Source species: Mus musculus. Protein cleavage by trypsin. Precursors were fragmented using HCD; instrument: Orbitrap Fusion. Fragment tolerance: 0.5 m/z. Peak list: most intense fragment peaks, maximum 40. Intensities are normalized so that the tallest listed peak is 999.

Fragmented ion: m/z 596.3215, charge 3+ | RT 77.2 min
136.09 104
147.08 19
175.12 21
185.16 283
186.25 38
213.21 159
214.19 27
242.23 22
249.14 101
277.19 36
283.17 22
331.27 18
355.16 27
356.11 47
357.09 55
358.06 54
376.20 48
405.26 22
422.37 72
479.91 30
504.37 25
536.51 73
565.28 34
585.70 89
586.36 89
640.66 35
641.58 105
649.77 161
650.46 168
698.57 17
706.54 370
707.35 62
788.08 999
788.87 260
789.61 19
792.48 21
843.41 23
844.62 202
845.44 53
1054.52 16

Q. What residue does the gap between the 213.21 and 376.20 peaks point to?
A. The residue mass of tyrosine (Y) is 163.06, which matches the gap of 162.99.

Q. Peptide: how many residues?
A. The peptide has 14 residues.

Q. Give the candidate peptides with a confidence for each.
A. VLYLQVLDYDRFSR
Confidence: very high, 99%

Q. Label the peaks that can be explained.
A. 136.09: Y immonium | 175.12: y1 | 185.16: a2 | 213.21: b2 | 283.17: y4 2+ | 376.20: b3 | 422.37: y6 2+ | 479.91: y7 2+ | 536.51: y8 2+ | 565.28: y4 | 585.70: y9 2+ | 649.77: y10 2+ | 706.54: y11 2+ | 788.08: y12 2+ | 843.41: y6 | 844.62: y13 2+

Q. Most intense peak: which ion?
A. m/z 788.08 is y12 2+: the last 12 residues (YLQVLDYDRFSR), charge 2+.

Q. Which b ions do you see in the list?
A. b2 and b3.

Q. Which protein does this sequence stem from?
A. Synaptotagmin-7 (Syt7, Q9R0N7), residues 218 to 231.

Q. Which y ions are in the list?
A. y1, y4, y6, y7, y8, y9, y10, y11, y12 and y13.